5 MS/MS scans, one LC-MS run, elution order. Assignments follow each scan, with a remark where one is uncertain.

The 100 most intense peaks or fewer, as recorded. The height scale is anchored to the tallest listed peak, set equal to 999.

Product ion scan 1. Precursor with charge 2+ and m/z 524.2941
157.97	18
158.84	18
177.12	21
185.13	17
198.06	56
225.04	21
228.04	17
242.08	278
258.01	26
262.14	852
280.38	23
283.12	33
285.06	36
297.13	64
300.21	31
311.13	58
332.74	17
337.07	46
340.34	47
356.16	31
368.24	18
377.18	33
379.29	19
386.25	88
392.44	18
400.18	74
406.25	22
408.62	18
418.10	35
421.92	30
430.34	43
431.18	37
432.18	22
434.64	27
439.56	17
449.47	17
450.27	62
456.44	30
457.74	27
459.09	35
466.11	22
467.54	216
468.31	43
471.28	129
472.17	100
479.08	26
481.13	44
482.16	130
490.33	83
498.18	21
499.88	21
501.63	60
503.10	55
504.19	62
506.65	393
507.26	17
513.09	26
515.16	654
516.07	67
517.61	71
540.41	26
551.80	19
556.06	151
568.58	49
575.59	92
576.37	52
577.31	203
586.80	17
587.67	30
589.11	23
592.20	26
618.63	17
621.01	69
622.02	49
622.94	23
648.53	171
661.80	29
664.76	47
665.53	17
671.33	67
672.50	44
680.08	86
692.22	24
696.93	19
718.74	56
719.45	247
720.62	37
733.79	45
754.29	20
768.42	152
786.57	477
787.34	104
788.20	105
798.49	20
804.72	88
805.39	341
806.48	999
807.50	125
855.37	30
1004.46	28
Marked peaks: nothing assigned
Best hit: unknown
Precursor neutral mass: 1046.574 Da

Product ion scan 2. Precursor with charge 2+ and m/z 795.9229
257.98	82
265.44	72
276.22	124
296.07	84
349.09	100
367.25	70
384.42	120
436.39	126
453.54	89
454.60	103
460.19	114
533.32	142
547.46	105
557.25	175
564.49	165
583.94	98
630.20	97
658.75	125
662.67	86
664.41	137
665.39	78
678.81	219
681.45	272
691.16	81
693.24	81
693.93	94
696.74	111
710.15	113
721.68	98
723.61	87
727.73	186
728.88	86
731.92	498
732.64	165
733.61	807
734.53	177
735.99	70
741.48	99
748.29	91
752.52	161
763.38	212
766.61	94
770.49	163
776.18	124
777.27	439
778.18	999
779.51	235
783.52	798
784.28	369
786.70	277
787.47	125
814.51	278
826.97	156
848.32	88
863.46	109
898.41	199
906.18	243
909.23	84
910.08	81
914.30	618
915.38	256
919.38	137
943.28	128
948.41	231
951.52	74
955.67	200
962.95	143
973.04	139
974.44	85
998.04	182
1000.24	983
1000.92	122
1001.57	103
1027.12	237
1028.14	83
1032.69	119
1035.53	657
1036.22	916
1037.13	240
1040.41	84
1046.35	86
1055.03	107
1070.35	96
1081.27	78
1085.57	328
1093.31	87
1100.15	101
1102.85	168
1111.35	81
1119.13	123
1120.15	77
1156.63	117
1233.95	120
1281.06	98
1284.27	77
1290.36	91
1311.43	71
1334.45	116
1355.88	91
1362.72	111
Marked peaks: 693.24 y5, 681.45 y11++, 731.92 y12++ +T, 898.41 b8
Best hit: KTASTFYVEFNRK - high
Species: Lactiplantibacillus plantarum
Precursor neutral mass: 1589.831 Da

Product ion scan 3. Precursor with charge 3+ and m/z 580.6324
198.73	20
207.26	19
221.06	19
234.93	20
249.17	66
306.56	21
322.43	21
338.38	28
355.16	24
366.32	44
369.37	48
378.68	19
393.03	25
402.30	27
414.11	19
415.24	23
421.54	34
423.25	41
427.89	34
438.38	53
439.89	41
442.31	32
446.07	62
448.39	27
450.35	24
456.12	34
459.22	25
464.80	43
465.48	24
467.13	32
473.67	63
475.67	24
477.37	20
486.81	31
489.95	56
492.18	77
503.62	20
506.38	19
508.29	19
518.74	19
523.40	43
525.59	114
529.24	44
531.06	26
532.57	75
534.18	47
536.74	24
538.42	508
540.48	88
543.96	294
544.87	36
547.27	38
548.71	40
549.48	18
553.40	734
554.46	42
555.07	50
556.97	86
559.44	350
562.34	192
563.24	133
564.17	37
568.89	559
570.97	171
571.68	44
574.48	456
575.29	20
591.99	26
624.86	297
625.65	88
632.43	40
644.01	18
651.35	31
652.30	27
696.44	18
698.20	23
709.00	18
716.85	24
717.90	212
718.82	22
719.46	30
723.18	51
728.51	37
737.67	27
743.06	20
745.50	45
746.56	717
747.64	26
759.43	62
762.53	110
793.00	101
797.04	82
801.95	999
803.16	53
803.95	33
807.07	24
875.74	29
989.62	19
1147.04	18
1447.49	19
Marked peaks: 762.53 y6, 875.74 y7 +L, 438.38 y7++, 989.62 y8 +N, 574.48 y10++ +GT, 624.86 y11++ +T, 717.90 y12++ +W, 746.56 y13++ +G, 797.04 y14++ +T, 249.17 b2 +M[+15.9949]T, 492.18 b4 +GW, 489.95 b9++, 745.50 y6-NH3
Best hit: M[+15.9949]TGWTGTNLSWTLKK - very high
Species: Lactiplantibacillus plantarum
Precursor neutral mass: 1738.875 Da

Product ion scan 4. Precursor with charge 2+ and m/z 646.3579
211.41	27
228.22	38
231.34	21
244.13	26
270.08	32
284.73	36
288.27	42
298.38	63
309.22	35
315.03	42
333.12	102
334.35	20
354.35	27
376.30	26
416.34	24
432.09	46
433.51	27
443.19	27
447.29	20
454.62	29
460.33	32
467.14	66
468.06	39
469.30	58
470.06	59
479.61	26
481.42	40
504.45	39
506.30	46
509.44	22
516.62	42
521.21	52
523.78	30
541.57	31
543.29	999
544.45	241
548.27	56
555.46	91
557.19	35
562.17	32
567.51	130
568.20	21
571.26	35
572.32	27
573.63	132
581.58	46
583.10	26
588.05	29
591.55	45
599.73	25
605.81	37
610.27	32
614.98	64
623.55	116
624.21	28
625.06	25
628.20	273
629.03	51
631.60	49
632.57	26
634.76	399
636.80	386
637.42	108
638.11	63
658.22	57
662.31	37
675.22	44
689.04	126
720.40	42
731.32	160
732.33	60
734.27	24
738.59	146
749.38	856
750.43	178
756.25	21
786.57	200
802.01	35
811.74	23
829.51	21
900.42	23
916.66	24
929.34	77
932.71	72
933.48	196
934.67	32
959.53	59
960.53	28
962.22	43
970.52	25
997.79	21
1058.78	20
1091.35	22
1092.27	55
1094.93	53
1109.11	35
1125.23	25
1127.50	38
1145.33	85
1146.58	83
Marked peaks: 333.12 y2 +WK, 543.29 y4 +PL, 786.57 y6 +KD, 933.48 y7 +F, 567.51 y9++ +SL, 506.30 b5, 749.38 b7 +KD, 959.53 b9 +PL, 731.32 b7-H2O, 1127.50 b10-H2O, 637.42 p-H2O++, 544.45 y4 M+1, 750.43 b7 M+1, 934.67 y7 M+1, 960.53 b9 M+1
Best hit: SASLFKDPLWK - very high
Species: Lactiplantibacillus plantarum
Precursor neutral mass: 1290.701 Da

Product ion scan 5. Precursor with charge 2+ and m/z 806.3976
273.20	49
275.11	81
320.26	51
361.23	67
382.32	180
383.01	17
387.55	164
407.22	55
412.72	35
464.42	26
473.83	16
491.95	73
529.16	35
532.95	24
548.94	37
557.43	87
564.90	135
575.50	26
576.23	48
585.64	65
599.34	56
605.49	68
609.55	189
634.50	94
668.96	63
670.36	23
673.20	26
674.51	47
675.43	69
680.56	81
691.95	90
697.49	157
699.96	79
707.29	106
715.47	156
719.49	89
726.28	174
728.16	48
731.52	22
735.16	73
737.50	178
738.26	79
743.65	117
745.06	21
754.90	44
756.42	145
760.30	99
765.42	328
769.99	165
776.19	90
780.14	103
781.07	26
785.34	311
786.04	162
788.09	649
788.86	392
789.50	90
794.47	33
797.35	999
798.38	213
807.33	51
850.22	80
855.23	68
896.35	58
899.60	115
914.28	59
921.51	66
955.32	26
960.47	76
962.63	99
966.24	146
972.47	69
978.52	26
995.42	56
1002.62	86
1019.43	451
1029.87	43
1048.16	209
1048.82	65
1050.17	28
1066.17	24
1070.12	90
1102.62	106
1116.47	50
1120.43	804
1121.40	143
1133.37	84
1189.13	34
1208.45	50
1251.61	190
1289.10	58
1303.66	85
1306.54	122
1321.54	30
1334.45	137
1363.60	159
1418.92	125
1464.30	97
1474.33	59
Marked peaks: 361.23 y3 +TLK, 634.50 y5 +SW, 962.63 y8 +TNL, 1019.43 y9 +G, 1120.43 y10 +T, 1306.54 y11 +W, 1363.60 y12 +G, 491.95 b4, 978.52 b9, 1251.61 b11 +SW, 529.16 y4-H2O, 960.47 b9-H2O, 1334.45 b12-H2O, 797.35 p-H2O++, 1121.40 y10 M+1
Best hit: M[+15.9949]TGWTGTNLSWTLK - very high
Species: Lactiplantibacillus plantarum
Precursor neutral mass: 1610.781 Da

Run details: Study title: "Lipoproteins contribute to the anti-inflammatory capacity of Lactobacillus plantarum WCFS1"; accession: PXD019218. Derived from Lactiplantibacillus plantarum WCFS1. Culture supernatant proteins TCA-precipitated, SDS-PAGE, five gel slices per sample, in-gel trypsin digestion, C18 cleanup, nanoLC (EASY-nLC) on LTQ Orbitrap XL, label-free quantitation. Conditions of this sample: strain: WCFS1; material: culture supernatant proteins; medium: chemically defined medium; extract: TCA precipitation, SDS-PAGE gel slices; genotype: lgt deletion mutant; fraction: gel slice 2. Protease: trypsin. Peptides were fragmented with CID. Fragments were measured at unit resolution, so match them within 0.5 m/z.